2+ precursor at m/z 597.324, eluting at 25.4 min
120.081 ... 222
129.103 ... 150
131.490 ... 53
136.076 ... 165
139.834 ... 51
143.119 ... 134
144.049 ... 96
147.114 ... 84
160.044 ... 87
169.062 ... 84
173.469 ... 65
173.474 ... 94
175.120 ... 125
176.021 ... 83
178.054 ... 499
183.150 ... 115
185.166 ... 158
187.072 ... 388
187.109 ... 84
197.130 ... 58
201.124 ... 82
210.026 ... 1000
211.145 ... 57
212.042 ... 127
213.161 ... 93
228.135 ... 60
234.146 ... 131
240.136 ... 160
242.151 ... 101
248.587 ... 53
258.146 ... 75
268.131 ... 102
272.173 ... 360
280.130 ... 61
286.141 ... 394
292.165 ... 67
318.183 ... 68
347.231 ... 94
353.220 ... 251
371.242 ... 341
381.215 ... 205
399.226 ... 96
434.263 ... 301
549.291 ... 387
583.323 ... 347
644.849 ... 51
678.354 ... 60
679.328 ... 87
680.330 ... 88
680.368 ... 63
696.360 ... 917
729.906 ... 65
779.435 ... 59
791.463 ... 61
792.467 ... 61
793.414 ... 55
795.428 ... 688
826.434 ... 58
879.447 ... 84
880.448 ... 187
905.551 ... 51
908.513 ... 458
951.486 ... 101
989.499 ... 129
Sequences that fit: {"EGVIVFN[Deamidated]SLSK": 0.99}
PTMs: deamidation on N7; Intensity explained: 47%; Bonds covered: 9 of 10; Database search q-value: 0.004; Protein: LL-diaminopimelate aminotransferase (dapC, Q1Q3U7); Protein positions: 227-237; Precursor neutral mass: 1192.633 Da; Order taken from the database: E1-G2
Peak assignments:
696.360 → y6
795.428 → y7
908.513 → y8
286.141 → b3
187.072 → b2
549.291 → y5
434.263 → y4
120.081 → immonium F
381.215 → b4-H2O
185.166 → internal-VI-CO
129.103 → y1-H2O
234.146 → y2
268.131 → b3-H2O
399.226 → b4
347.231 → y3
213.161 → internal-VI
679.328 → y6-NH3
169.062 → b2-H2O
147.114 → y1
201.124 → internal-SL
258.146 → a3
678.354 → y6-H2O

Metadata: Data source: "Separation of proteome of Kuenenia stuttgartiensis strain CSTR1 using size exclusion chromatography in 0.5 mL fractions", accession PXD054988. The sample was taken from Candidatus Kuenenia stuttgartensis. The sample: run type: fraction series; strain: CSTR1; material: cell extract; extract: size exclusion fraction F18 (0.5 mL); fraction: F18. Proteins were subjected to digestion with trypsin. Peptides were fragmented with HCD and the spectra were recorded on Orbitrap Fusion.